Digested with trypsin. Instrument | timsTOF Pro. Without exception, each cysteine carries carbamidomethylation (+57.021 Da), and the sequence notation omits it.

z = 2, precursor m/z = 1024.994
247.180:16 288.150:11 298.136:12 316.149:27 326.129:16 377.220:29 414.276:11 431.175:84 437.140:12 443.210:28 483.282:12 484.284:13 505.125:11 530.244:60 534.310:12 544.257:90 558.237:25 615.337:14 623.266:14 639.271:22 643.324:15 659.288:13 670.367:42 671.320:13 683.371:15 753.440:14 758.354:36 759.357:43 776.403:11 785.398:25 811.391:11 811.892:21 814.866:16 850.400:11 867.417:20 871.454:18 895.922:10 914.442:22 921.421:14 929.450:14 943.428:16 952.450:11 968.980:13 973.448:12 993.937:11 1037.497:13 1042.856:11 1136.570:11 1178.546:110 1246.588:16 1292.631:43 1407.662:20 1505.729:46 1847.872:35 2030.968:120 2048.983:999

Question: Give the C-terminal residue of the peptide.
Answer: Lysine, i.e. K.

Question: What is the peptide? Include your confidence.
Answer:
#1 ISDIDVDLYTEDHGVMVK [secure]

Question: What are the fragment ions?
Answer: y3 at 377.220, y6 at 670.367, y7 at 785.398, y8 at 914.442, y10 at 1178.546, y13 at 1505.729, y15^2 at 867.417, b3 at 316.149, b5 at 544.257, b6 at 643.324, b7 at 758.354, b8 at 871.454, b3-H2O at 298.136, b11-H2O at 1246.588, a3 at 288.150, p at 2048.983, internal SDID at 431.175, internal DIDV at 443.210

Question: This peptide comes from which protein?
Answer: Phosvitin (A0A8C7SMI0, Oncorhynchus mykiss), residues 1463 to 1480; it is shared, with other genes numbering 7.

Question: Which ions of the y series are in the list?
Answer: y3, y6, y7, y8, y10, y13 and y15.